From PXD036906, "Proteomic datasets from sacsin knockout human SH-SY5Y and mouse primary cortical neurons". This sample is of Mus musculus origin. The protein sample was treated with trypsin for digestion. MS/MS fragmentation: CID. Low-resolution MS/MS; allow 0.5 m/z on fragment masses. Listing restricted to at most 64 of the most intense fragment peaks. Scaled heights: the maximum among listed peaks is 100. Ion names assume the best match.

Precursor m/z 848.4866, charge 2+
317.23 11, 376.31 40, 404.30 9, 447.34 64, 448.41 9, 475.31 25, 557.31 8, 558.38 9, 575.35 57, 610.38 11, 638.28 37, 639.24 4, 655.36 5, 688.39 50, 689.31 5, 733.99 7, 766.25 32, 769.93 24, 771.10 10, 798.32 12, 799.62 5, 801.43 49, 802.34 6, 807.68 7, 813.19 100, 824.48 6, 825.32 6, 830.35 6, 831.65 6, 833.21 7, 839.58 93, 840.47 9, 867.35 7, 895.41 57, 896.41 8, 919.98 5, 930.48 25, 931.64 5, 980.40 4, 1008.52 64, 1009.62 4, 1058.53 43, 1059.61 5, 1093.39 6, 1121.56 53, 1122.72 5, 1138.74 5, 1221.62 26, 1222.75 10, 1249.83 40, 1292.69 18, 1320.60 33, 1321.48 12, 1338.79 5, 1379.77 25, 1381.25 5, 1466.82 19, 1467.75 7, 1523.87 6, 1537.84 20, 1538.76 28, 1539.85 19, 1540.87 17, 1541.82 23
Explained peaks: {"y1 +K(+229.16)": 376.31, "y2 +A": 447.34, "y3 +Q": 575.35, "y4 +L": 688.39, "y5 +L": 801.43, "y6 +E": 930.48, "y7 +Q": 1058.53, "y8 +Y": 1221.62, "y9 +A": 1292.69, "y10 +S": 1379.77, "b1 +(+229.16)-S": 317.23, "b2 +S": 404.30, "b3 +A": 475.31, "b4 +Y": 638.28, "b5 +Q": 766.25, "b6 +E": 895.41, "b7 +L": 1008.52, "b8 +L": 1121.56, "b9 +Q": 1249.83, "b10 +A": 1320.60, "y3-H2O": 557.31, "y3-NH3": 558.38, "a4": 610.38, "a6": 867.35, "a7": 980.40, "precursor-H2O++": 839.58, "y2 isotope": 448.41, "b4 isotope": 639.24, "y4 isotope": 689.31, "y5 isotope": 802.34, "b6 isotope": 896.41, "y6 isotope": 931.64, "b7 isotope": 1009.62, "y7 isotope": 1059.61, "b8 isotope": 1122.72, "y8 isotope": 1222.75, "b10 isotope": 1321.48}
First choice: (+229.16)-SSAYQELLQAK(+229.16) (prob. 0.99)
PTMs: a TMT 6/10/11-plex tag on the N-terminus and a TMT 6/10/11-plex tag on K11 | Formula: C70[13C]8H128N16[15N]2O23 | Calculated mass: 1694.9609 Da | Precursor error: -1.3 ppm | Intensity explained: 72% | Backbone bonds with an ion: 10 of 10 | Species: Mus musculus | Measured neutral mass: 1694.959 Da